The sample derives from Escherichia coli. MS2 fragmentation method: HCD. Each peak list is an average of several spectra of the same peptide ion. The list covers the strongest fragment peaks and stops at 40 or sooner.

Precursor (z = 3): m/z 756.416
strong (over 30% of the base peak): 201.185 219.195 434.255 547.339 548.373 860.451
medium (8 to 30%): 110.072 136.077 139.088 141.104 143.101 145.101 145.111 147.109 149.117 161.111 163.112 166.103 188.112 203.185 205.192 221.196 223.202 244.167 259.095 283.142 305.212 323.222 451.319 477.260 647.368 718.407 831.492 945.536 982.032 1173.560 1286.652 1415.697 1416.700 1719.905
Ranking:
1) [+304.2054]-GDVAALNVDALTEDQK[+304.2054] [0.90]
Mods: an iTRAQ 8-plex tag on the N-terminus and an iTRAQ 8-plex tag on K16; Molecular formula: C83[13C]14H163N25[15N]2O34; Calculated monoisotopic mass: 2266.2266 Da; Bond coverage: 6 of 15; Residues whose order the peaks leave open: G1-D2, V3-A4, V8-Q15
Fragment annotation:
451.32 → y1
718.41 → b5
305.21 → cleaved tag
647.37 → b4
945.54 → b7
831.49 → b6
477.26 → b2